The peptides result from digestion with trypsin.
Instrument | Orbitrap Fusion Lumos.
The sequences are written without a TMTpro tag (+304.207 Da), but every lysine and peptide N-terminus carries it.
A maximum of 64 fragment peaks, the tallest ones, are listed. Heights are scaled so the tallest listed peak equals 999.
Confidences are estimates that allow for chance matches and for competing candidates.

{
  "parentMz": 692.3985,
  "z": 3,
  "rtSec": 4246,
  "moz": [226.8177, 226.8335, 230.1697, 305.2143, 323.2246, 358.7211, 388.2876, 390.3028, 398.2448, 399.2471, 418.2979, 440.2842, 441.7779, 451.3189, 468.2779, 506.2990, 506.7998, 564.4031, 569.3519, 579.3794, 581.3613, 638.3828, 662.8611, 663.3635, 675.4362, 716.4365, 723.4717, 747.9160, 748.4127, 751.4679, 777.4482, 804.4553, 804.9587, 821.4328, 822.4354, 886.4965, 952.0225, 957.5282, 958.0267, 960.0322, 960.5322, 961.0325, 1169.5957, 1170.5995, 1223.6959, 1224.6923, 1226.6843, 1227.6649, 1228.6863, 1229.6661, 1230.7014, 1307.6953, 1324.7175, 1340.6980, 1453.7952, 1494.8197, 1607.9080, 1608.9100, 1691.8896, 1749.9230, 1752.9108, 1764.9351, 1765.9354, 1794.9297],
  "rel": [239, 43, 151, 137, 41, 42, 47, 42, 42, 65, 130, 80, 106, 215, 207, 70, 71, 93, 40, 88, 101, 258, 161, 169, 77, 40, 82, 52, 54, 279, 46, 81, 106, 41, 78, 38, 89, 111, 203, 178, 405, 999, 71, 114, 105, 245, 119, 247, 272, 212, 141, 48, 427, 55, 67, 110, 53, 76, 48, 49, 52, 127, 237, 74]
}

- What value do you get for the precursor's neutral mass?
  Multiplying (m/z − 1.00728) by 3 gives a neutral mass of 2074.174 Da.

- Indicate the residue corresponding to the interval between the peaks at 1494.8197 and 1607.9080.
  With a residue mass of 113.0841, leucine or isoleucine (L/I) matches the gap of 113.0883.

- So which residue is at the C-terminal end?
  Arginine, symbol R.

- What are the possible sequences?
  YLGLPSEEAFKGR (99%)

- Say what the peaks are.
  tag ion (305.21), a_1 (440.28), y_5++ (441.78), b_1 (468.28), y_6++ (506.30), y_6++ isotope (506.80), b_2 (581.36), b_3 (638.38), y_9++ (662.86), y_9++ isotope (663.36), a_4 (723.47), y_11++ (747.92), y_11++ isotope (748.41), b_4 (751.47), y_12++ (804.46), y_12++ isotope (804.96), y_8 (1227.66), y_9-NH3 (1307.70), y_9 (1324.72), y_11 (1494.82), y_12 (1607.91), y_12 isotope (1608.91)

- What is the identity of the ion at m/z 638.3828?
  Assignment for m/z 638.3828: b_3, i.e. the first 3 residues (YLG), charge 1+.

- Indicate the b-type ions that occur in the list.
  b1, b2, b3 and b4.